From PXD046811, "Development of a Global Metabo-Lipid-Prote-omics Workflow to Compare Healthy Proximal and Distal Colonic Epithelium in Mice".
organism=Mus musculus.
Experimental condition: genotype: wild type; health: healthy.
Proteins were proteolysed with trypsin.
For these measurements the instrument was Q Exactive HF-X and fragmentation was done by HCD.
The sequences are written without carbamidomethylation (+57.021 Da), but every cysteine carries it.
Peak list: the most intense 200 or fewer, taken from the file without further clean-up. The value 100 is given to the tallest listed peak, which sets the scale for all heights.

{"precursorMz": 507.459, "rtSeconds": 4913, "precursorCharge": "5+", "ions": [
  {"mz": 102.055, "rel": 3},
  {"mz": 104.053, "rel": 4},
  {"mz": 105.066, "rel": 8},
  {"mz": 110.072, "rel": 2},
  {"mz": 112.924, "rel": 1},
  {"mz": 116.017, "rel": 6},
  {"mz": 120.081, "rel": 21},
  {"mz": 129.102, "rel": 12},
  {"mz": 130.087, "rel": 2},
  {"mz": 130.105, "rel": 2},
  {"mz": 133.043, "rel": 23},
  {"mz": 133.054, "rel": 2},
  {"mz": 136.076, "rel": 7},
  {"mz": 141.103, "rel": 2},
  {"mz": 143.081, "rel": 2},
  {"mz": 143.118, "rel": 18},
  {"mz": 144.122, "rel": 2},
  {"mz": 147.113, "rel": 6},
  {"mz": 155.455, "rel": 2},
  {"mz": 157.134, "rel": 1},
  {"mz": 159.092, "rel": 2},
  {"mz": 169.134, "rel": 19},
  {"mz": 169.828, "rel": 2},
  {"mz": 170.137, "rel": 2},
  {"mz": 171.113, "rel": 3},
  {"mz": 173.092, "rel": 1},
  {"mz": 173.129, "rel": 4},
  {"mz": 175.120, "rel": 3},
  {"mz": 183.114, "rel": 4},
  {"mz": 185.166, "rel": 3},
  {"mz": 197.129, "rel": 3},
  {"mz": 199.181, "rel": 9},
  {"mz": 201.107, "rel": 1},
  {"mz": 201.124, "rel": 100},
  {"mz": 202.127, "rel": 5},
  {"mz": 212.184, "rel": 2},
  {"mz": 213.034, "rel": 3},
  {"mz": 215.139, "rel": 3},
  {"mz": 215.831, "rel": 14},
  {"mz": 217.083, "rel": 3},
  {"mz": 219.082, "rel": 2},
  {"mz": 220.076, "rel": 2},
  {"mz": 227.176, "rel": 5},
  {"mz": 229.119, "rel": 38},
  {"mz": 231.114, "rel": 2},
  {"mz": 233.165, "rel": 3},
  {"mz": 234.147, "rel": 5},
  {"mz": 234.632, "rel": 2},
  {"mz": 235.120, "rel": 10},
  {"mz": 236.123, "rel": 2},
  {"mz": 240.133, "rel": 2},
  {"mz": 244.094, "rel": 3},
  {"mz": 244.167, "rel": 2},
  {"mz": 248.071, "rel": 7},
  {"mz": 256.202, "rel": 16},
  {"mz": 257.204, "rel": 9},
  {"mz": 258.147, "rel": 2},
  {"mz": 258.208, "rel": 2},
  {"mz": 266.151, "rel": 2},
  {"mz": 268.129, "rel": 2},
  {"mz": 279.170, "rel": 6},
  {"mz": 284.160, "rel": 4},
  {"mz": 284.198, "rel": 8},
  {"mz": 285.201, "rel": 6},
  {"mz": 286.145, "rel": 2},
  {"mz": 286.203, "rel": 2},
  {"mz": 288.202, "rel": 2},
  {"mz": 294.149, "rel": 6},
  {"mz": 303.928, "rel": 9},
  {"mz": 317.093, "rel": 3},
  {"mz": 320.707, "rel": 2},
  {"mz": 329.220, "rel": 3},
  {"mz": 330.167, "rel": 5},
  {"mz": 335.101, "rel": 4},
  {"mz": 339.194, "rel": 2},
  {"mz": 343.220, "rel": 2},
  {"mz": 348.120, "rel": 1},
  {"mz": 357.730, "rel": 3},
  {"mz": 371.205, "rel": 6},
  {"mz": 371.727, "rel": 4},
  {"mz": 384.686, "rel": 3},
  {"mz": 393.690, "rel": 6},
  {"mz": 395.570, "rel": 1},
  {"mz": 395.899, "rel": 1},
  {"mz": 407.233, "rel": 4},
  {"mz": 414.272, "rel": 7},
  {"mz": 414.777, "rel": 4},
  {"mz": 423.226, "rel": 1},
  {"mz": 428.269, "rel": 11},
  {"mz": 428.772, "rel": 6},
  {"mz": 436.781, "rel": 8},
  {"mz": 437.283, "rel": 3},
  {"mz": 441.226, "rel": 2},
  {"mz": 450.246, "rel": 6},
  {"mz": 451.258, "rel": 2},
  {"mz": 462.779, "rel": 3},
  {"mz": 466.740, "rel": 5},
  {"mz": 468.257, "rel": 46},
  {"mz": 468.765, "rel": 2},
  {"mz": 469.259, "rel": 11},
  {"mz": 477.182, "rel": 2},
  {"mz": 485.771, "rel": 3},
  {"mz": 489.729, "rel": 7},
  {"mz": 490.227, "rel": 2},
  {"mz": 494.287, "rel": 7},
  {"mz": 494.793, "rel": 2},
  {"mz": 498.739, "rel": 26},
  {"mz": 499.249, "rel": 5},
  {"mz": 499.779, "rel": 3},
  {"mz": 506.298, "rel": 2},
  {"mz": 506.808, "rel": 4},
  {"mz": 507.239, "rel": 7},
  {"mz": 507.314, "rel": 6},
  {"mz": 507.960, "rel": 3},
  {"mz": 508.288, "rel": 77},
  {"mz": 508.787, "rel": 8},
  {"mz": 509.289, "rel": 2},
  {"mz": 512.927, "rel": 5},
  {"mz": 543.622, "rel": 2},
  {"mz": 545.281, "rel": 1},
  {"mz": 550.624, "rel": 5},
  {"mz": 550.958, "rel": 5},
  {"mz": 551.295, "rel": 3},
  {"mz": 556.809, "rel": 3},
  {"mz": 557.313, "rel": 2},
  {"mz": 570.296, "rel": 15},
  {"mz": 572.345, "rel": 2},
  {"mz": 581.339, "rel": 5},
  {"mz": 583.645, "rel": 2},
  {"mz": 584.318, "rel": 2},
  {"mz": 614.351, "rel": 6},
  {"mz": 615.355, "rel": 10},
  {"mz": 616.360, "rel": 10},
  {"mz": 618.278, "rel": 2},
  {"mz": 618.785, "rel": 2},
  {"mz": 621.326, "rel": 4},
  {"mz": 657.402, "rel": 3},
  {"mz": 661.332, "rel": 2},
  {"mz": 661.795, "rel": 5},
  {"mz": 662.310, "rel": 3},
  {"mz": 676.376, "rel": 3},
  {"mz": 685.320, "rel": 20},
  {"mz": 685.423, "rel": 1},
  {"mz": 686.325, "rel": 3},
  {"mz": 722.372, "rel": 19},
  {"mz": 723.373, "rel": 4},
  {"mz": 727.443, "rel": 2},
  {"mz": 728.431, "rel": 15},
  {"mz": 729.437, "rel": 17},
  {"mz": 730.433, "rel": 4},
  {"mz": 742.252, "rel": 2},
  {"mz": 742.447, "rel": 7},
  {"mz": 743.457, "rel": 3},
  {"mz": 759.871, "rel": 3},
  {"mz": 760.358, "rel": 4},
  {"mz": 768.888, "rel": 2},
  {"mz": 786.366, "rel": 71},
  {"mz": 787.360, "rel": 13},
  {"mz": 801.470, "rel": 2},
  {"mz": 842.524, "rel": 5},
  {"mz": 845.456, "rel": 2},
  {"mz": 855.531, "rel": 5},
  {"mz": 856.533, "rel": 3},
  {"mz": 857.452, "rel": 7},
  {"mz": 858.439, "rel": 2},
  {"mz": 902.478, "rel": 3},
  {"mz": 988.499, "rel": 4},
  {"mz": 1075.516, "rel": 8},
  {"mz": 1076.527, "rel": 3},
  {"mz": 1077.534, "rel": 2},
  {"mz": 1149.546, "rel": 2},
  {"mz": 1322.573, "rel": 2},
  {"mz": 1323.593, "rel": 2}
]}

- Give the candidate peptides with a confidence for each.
  KKLDSLGLCPVSCSMEFIPHSK [0.99]

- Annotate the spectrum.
  immonium E: 102.055
immonium M: 104.053
immonium H: 110.072
immonium F: 120.081
b2²⁺: 129.102
y1-NH3: 130.087
immonium C(cam): 133.043
y1: 147.113
y2: 234.147
y4²⁺: 234.632
int SLG-H2O: 240.133
int SLG: 258.147
int PVS-H2O: 266.151
int PVS: 284.160
int LGL: 284.198
int SCS-H2O: 317.093
y8³⁺: 330.167
int SCS: 335.101
b9³⁺: 339.194
b6²⁺: 343.220
int SME: 348.120
y3: 371.205
b7²⁺: 371.727
b8²⁺: 428.269
b8²⁺+i: 428.772
y4-H2O: 450.246
y4: 468.257
y4+i: 469.259
b9-NH3²⁺: 499.779
b10²⁺: 556.809
b10²⁺+i: 557.313
b5: 572.345
y5: 581.339
y10²⁺: 618.278
y10²⁺+i: 618.785
y11²⁺: 661.795
b6: 685.423
b7: 742.447
b7+i: 743.457
y13²⁺: 759.871
b8: 855.531
b8+i: 856.533
y7: 857.452
y8: 988.499
y9: 1075.516
y9+i: 1076.527
y9+2i: 1077.534
y11: 1322.573

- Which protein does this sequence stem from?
  Translational activator of cytochrome c oxidase 1 (Taco1, Q8K0Z7), residues 241 to 262.